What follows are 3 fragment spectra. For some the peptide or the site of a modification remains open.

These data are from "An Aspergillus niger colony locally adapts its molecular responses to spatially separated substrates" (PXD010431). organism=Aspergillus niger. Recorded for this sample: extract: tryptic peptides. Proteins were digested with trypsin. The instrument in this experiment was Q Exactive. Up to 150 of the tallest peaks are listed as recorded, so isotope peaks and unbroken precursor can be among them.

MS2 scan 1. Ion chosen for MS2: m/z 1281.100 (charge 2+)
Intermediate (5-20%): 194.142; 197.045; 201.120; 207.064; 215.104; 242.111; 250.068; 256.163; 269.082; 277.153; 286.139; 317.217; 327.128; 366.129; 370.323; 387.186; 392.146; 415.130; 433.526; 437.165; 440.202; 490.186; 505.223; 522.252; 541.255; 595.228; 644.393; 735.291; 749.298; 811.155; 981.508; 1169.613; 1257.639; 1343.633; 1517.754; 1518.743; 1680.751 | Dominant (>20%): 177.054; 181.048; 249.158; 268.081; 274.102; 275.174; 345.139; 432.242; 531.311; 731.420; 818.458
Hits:
- ALYSDATGTYSSSSSTYSSIVDAVK isolated at M+1 (90%)
Molecular formula: C110H170N26O44; Protein: Glucoamylase (Q870G8); Measured neutral mass: 2560.185 Da (M+1 peak); Order not shown by the fragments: A1-S14, S15-T16, A23-K25
Ion assignments: int SDA at 274.10 | int VDA at 286.14 | y3 at 317.22 | int DATG at 345.14 | int YSD at 366.13 | y4 at 432.24 | int YSDA at 437.17 | y5 at 531.31 | y6 at 644.39 | y7 at 731.42 | y8 at 818.46 | y9 at 981.51 | y11 at 1169.61

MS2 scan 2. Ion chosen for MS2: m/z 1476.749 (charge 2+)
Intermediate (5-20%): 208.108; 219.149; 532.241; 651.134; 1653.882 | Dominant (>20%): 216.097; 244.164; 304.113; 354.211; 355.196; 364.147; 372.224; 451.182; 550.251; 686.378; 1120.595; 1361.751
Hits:
- ISSEFVQDTANDGLLGLAFSSINTVQPK isolated at M+1 (45%)
- ISSEFVQDTAN(deam)DGLLGLAFSSINTVQPK (10%)
Either deamidation, or the instrument picked a heavier isotope.
Measured neutral mass: 2951.483 Da (M+1 peak)
Ion assignments, assuming the first: int NT at 216.10 | y2 at 244.16 | int SSE at 304.11 | y3-H2O at 354.21 | y3-NH3 at 355.20 | int SEF at 364.15 | y3 at 372.22 | int SSEF at 451.18 | y6 at 686.38 | y10 at 1120.60 | y13 at 1361.75

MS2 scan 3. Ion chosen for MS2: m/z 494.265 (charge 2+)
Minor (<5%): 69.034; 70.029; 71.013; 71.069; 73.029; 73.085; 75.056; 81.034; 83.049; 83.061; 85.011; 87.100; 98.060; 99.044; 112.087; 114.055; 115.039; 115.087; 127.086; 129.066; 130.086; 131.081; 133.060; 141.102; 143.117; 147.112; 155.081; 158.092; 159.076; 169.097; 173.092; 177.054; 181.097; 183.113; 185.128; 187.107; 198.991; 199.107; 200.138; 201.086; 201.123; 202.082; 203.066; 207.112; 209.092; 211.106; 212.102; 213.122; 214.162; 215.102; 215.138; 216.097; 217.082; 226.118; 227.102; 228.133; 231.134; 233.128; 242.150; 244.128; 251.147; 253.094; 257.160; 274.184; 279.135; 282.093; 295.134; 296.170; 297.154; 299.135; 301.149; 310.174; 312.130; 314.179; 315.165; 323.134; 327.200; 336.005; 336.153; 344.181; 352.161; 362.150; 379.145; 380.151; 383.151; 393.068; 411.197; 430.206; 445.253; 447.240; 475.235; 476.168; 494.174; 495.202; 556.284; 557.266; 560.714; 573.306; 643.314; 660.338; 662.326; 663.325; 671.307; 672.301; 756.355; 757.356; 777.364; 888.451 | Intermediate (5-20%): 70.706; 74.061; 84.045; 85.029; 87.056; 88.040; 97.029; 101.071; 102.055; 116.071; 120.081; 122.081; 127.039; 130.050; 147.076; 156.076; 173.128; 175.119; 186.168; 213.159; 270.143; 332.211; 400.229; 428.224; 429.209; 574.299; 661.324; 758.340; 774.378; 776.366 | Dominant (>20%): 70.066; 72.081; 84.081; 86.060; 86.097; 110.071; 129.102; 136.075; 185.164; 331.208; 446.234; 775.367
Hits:
- VLNSQN(deam)GVR (99%)
Molecular formula: C40H70N14O15; Measured neutral mass: 986.515 Da; Order not shown by the fragments: S4-Q5
Ion assignments: Imm-V at 72.08 | Imm-V isotope at 73.09 | Imm-Q-NH3 at 84.05 | Imm-L/I at 86.10 | Imm-N at 87.06 | Imm-L/I isotope at 87.10 | Imm-Q at 101.07 | Imm-R-NH3 at 112.09 | y1-NH3 at 158.09 | y1 at 175.12 | a2 at 185.16 | a2 isotope at 186.17 | int LN-CO at 200.14 | int NS at 202.08 | b2 at 213.16 | b2 isotope at 214.16 | int SQ at 216.10 | int LN at 228.13 | y2-NH3 at 257.16 | y2 at 274.18 | y5-NH3++ at 279.14 | int LNS-H2O at 297.15 | b3-NH3 at 310.17 | y3-NH3 at 314.18 | int LNS at 315.17 | b3 at 327.20 | y3 at 331.21 | y3 isotope at 332.21 | y4-H2O at 428.22 | y4-NH3 at 429.21 | y4 at 446.23 | y4 isotope at 447.24 | y5-NH3 at 557.27 | y6-H2O at 643.31 | y6 at 661.32 | y6 isotope at 662.33 | y6 2nd isotope at 663.33 | y7-H2O at 757.36 | y7-NH3 at 758.34 | y7 at 775.37 | y7 isotope at 776.37 | y7 2nd isotope at 777.36 | y8 at 888.45